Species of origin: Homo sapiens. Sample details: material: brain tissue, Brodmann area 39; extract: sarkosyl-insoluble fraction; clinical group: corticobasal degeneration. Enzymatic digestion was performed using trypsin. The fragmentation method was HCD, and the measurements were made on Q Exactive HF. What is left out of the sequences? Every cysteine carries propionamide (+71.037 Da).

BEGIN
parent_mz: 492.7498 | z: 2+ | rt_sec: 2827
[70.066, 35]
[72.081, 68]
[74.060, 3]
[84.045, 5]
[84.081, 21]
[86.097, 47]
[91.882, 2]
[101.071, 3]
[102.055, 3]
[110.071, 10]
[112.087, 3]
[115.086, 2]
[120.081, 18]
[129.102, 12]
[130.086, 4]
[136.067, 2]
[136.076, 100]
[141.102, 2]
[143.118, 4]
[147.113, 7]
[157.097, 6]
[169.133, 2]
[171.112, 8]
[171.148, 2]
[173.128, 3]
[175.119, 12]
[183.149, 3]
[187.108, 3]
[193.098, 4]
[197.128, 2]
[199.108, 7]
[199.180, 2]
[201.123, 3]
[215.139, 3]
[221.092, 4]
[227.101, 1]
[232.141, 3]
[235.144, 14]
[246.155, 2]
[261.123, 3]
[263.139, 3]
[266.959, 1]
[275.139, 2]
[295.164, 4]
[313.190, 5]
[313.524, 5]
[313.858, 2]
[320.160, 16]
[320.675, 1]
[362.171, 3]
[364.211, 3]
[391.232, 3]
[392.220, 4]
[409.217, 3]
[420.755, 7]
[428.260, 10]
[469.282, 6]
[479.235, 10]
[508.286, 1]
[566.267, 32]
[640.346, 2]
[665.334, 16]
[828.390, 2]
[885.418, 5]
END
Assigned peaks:
175.119	y1 +R
232.141	y2 +G
479.235	y4 +GW(kyn)
566.267	y5 +S
665.334	y6 +V
885.418	y8 +GY
157.097	b2 +VG
320.160	b3 +Y
129.102	a2
187.108	int(VS)
193.098	int(GY-CO)
221.092	int(GY)
235.144	int(YV-CO)
263.139	int(YV)
72.081	immonium V
112.087	immonium R-NH3
136.076	immonium Y
Best hit: VGYVSGW(kyn)GR
Estimated confidence: highly likely, 90%
Lower-ranked matches: none in contention
Elemental formula: C44H65N13O13
Mass error: +2.6 ppm
Explained intensity: 53%
Bonds covered: 7 of 8
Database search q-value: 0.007
Protein: Haptoglobin (HP, P00738)
Residues: 278-286
Organism: Homo sapiens
Neutral mass: 983.485 Da
Stretches of unproven order: G6-W7